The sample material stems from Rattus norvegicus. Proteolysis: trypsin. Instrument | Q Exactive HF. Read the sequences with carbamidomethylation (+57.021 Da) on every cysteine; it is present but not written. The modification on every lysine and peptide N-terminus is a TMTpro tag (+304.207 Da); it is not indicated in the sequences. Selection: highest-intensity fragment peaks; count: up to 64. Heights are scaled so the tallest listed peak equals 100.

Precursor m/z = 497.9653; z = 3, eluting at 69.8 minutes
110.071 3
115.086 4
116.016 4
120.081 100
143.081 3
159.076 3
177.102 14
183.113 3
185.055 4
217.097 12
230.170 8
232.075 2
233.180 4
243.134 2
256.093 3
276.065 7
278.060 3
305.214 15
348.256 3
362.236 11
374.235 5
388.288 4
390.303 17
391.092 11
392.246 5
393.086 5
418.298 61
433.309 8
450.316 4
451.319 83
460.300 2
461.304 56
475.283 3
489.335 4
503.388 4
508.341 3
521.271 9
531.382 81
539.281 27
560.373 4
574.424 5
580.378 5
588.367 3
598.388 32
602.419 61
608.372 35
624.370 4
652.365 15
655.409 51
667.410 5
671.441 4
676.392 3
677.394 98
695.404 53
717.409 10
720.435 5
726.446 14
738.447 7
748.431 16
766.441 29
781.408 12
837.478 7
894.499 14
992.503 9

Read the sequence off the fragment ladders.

Precursor m/z 497.9653, charge 3+, neutral mass 1490.874 Da.

The y series goes from the C-terminus, and its starting value is water plus a proton (19.018):
y1 451.319: +432.301 = K(+304.21)
y2 598.388: +147.069 = F
y3 655.409: +57.021 = G
y4 726.446: +71.037 = A
End of the y ladder to MH+: 765.44 = an unresolved gap

b series, reading in from the N-terminus, initial value a proton (1.007):
b1 362.236: +361.229 = G with the terminal +304.21
b2 461.304: +99.068 = V
b3 608.372: +147.068 = F
b4 695.404: +87.032 = S
b5 766.441: +71.037 = A
b6 837.478: +71.037 = A
b7 894.499: +57.021 = G
MH+ - H2O - last b ion: 579.37 = a gap that could be F + K(+304.21)

The matching sequence is GVFSAAGFK, which has a calculated mass of 1490.874 Da.

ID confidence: 0.99
What each peak is:
ion	m/z
int(AA-CO)	115.086
F immonium	120.081
int(AA)	143.081
int(SA)	159.076
intact tag	305.214
b1	362.236
a2	433.309
y1	451.319
b2	461.304
a3	580.378
y2	598.388
b3	608.372
y3	655.409
a4	667.410
b4-H2O	677.394
b4	695.404
y4	726.446
a5	738.447
b5-H2O	748.431
b5	766.441
b6	837.478
b7	894.499